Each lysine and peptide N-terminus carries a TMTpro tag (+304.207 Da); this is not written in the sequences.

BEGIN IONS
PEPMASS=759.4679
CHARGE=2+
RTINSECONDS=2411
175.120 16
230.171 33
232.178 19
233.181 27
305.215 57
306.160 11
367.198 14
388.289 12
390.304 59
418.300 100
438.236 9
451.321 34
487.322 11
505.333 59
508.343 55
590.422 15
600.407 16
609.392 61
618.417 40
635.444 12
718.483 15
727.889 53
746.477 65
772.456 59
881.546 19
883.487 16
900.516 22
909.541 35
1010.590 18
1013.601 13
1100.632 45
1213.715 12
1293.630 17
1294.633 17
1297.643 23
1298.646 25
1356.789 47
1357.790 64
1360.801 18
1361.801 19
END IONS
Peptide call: ISLQYTGK (0.99)
Formula: C57[13C]14H118N12[15N]4O19
Monoisotopic mass: 1516.9110 Da
Bond coverage: 7 of 7
Source protein: Titin (Ttn, A2ASS6)
Position in protein: 30883-30890
Observed mass: 1516.921 Da
Order not fixed by the main ion series: none
What each peak is: y1 = 451.321; y2 = 508.343; y3 = 609.392; y4 = 772.456; y5 = 900.516; y6 = 1013.601; y7 = 1100.632; b1 = 418.300; b2 = 505.333; b3 = 618.417; b4 = 746.477; b5 = 909.541; b6 = 1010.590; y5-NH3 = 883.487; b2-H2O = 487.322; b3-H2O = 600.407; a1 = 390.304; a3 = 590.422; a4 = 718.483; a5 = 881.546; whole tag = 305.215

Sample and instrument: The sample analysed here came from Mus musculus. The sample: material: heart tissue; fraction: 31. The protein sample was treated with trypsin for digestion. The spectra come from Q Exactive HF, and fragmentation was by HCD.